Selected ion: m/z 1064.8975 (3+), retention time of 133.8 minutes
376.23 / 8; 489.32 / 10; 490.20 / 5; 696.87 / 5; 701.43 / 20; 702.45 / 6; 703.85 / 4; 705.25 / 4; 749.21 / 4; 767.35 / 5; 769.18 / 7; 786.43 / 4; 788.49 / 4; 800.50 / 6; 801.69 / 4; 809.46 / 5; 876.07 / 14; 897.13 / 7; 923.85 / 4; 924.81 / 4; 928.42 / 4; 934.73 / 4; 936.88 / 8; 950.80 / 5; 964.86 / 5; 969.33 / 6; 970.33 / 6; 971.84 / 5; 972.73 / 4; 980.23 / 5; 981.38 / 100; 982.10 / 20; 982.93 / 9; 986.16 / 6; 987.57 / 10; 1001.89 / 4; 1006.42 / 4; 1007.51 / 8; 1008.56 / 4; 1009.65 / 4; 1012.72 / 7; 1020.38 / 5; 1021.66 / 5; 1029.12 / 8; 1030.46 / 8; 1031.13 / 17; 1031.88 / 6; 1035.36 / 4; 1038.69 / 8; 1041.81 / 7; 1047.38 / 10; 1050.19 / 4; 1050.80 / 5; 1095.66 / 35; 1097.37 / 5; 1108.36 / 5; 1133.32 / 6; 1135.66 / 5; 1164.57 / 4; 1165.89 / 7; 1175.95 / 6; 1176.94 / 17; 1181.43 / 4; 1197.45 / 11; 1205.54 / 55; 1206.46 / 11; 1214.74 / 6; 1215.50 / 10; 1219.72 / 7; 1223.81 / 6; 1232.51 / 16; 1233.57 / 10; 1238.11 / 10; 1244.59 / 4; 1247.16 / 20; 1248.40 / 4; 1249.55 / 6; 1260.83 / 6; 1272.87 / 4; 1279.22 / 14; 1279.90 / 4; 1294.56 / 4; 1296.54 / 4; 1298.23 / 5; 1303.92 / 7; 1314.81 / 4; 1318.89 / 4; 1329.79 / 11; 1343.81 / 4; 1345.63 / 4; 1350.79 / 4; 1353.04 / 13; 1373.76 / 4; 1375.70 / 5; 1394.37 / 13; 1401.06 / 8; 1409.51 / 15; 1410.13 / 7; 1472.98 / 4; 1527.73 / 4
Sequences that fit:
- YNEETFGYEVPIK[+229.1629]EEGDYVLVLK[+229.1629] 99%
Modified residues: a TMT 6/10/11-plex tag on K13 and a TMT 6/10/11-plex tag on K23 | Formula: C143[13C]8H228N28[15N]2O45 | Bond coverage: 10 of 22 | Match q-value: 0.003 | Protein's organism: Homo sapiens | Order taken from the database: Y1-F6, Y8-E9, P11-I12, K13-E15, G16-Y18, L20-V21
Assigned peaks: 376.23 = y_1; 489.32 = y_2; 701.43 = y_4; 702.45 = y_4 isotope; 800.50 = y_5; 876.07 = y_11 2+; 981.38 = y_13 2+; 1133.32 = b_9; 1135.66 = y_8; 1176.94 = y_16 2+; 1197.45 = b_18 2+; 1205.54 = y_17 2+; 1215.50 = b_10-NH3; 1232.51 = b_10; 1233.57 = b_10 isotope; 1353.04 = b_21 2+; 1375.70 = y_10-H2O; 1409.51 = b_22 2+

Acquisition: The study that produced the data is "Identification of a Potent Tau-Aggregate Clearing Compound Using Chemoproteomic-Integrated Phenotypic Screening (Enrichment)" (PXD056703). The sample analysed here came from Homo sapiens. Sample conditions: strain: SH-SY5Y; material: cell lysate; extract: streptavidin enrichment of probe-labelled proteins. The proteins had been digested by trypsin. Fragmentation by CID; spectra measured on Orbitrap Fusion Lumos. Expect fragment mass errors of up to 0.5 m/z.